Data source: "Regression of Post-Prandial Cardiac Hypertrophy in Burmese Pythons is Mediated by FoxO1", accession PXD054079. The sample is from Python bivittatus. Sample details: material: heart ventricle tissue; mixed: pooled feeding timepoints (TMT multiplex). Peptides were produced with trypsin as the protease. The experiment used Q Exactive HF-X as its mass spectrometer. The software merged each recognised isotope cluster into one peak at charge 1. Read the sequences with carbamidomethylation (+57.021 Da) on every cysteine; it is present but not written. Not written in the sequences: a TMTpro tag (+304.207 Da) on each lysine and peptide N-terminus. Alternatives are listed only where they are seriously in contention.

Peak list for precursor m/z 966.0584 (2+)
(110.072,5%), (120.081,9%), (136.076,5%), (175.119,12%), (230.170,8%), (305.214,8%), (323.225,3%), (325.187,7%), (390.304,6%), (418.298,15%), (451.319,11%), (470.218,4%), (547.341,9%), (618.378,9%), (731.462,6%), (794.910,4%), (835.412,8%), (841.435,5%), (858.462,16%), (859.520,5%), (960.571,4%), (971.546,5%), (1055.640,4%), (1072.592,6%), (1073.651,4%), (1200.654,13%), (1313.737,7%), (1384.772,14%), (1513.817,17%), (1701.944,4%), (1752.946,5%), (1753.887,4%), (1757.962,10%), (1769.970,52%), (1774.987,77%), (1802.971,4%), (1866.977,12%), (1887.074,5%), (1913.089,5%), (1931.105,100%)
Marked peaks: y1 (175.119) | cleaved tag (305.214) | a1 (390.304) | b1 (418.298) | internal PWW (470.218) | b2 (547.341) | b3 (618.378) | b4 (731.462) | y6-17 (841.435) | y6 (858.462) | b5 (859.520) | b6 (960.571) | y7 (971.546) | b7-18 (1055.640) | y8 (1072.592) | b7 (1073.651) | y9 (1200.654) | y10 (1313.737) | y11 (1384.772) | y12 (1513.817) | p (1931.105)
Putative peptide: LEAIQTLPWWTLR, 0.99
Mods: only the fixed ones | Error: +1.1 ppm | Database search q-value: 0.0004 | Species: Python bivittatus | Observed mass: 1930.102 Da